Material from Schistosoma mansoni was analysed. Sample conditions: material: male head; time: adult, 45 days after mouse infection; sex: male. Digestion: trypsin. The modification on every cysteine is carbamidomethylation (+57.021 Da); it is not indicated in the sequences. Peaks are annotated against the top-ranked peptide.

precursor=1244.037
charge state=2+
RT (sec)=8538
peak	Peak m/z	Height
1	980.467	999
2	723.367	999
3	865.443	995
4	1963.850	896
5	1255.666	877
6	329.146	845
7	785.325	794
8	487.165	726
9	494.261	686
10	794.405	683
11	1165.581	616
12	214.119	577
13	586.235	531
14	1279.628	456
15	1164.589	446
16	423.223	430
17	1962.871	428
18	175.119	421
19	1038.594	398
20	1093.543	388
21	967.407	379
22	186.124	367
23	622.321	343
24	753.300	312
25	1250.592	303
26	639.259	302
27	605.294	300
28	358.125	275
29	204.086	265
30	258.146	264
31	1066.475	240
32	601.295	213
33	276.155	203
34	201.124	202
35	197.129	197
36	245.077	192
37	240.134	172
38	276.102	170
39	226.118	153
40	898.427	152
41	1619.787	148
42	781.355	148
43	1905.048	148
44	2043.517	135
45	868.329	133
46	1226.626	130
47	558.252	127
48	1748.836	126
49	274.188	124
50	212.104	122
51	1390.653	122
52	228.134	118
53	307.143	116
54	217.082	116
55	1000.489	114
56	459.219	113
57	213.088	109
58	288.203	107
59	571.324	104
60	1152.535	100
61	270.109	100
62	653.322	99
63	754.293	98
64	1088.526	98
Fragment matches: y2 at 276.155 | y3 at 423.223 | y4 at 494.261 | y5 at 622.321 | y6 at 723.367 | y7 at 794.405 | y8 at 865.443 | y9 at 980.467 | y10 at 1093.543 | y11 at 1164.589 | y12 at 1279.628 | b2 at 214.119 | b3 at 329.146 | y2-H2O at 258.146 | y5-NH3 at 605.294 | y13-NH3 at 1390.653 | a2 at 186.124 | internal SE at 217.082 | internal M[+15.9949]Q at 276.102
Best candidate: NVDMSEEM[+15.9949]QQDAIDAATQAFEK
Confidence in the match: 80%
Other possibilities: NVDM[+15.9949]SEEMQQDAIDAATQAFEK, probability 15%
Source protein: Dynein light chain (A0A5K4F7F9)
Location: 12-33
Precursor neutral mass: 2486.059 Da